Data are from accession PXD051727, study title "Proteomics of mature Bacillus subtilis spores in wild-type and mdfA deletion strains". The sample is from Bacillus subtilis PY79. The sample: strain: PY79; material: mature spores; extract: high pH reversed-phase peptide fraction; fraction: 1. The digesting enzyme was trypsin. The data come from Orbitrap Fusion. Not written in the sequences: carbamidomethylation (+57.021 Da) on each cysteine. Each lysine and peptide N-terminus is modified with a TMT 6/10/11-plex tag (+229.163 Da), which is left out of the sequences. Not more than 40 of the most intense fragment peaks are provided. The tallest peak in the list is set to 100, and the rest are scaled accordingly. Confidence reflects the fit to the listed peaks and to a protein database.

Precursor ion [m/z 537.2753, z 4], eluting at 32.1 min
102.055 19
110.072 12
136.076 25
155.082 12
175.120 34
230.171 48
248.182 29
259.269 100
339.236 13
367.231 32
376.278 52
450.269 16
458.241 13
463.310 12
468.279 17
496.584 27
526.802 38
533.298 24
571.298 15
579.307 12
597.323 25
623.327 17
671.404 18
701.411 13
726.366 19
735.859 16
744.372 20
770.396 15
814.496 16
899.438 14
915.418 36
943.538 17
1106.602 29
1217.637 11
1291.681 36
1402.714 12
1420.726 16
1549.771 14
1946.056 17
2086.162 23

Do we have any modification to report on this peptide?
No.

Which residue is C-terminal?
Arginine (R).

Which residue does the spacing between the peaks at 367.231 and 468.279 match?
The spacing comes out at 101.048. That corresponds to threonine (T), residue mass 101.048.

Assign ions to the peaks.
y1: 175.120
y6: 701.411
y7: 814.496
y8: 943.538
y9: 1106.602
y11: 1291.681
y12: 1420.726
y13: 1549.771
b1: 367.231
b2: 468.279
b3: 597.323
b4: 726.366
y5-17: 571.298
y10-17: 1217.637
y12-18: 1402.714
b2-18: 450.269
b3-18: 579.307
b14-18^2: 899.438
a1: 339.236
imm(E): 102.055
imm(H): 110.072
imm(Y): 136.076
cleaved tag: 230.171

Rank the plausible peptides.
HTEEEGQYELIAGERR (very high)

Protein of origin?
Nucleoid occlusion protein (noc, P37524), residues 74 to 89.

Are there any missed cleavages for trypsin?
1 altogether: after R15.